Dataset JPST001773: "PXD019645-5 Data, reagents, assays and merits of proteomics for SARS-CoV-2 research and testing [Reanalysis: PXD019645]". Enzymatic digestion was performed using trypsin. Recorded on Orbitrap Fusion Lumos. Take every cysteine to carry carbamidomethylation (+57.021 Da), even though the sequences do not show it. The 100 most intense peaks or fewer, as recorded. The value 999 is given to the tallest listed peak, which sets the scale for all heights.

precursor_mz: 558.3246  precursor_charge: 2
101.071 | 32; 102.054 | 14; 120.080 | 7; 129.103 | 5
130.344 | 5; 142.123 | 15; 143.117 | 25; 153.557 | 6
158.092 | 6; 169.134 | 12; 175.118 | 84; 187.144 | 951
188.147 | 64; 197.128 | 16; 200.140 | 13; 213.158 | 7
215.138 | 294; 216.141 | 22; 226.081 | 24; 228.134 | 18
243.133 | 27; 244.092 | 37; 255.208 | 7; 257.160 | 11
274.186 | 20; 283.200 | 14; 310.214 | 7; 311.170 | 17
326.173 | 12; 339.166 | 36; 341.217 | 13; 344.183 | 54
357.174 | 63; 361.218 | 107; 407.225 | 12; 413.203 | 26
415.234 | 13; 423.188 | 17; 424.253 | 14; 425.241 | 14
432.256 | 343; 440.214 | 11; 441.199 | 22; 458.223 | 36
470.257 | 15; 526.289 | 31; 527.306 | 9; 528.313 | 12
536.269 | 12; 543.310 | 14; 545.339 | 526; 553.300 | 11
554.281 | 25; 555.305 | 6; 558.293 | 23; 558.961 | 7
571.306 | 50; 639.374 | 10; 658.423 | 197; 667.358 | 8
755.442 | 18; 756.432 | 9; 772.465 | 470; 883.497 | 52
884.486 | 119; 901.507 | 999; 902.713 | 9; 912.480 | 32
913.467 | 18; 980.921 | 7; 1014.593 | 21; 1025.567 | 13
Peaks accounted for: 901.507 -> y8+, 187.144 -> a2+, 545.339 -> y5+, 772.465 -> y7+, 432.256 -> y4+, 215.138 -> b2+, 658.423 -> y6+, 884.486 -> y8-NH3+, 361.218 -> y3+, 175.118 -> y1+, 188.147 -> a2+ isotope, 357.174 -> LEN internal, 344.183 -> b3+, 883.497 -> y8-H2O+, 571.306 -> b5+, 244.092 -> EN internal, 339.166 -> LEN-H2O internal, 458.223 -> b4+, 243.133 -> LE internal, 554.281 -> b5-NH3+, 226.081 -> EN-H2O internal, 441.199 -> b4-NH3+, 216.141 -> b2+ isotope, 1014.593 -> y9+, 274.186 -> y2+, 228.134 -> NL internal, 197.128 -> b2-H2O+, 470.257 -> LENL internal, 543.310 -> a5+, 102.054 -> imm(E), 341.217 -> NLL internal, 200.140 -> NL-CO internal, 326.173 -> b3-H2O+, 528.313 -> y5-NH3+, 440.214 -> b4-H2O+, 257.160 -> y2-NH3+, 553.300 -> b5-H2O+, 667.358 -> b6-NH3+, 158.092 -> y1-NH3+
Suggested sequence: TLENLLASVR [99%]
Theoretical neutral mass: 1114.6346 Da
Precursor mass error: +0.0 ppm
Share of listed intensity explained: 91%
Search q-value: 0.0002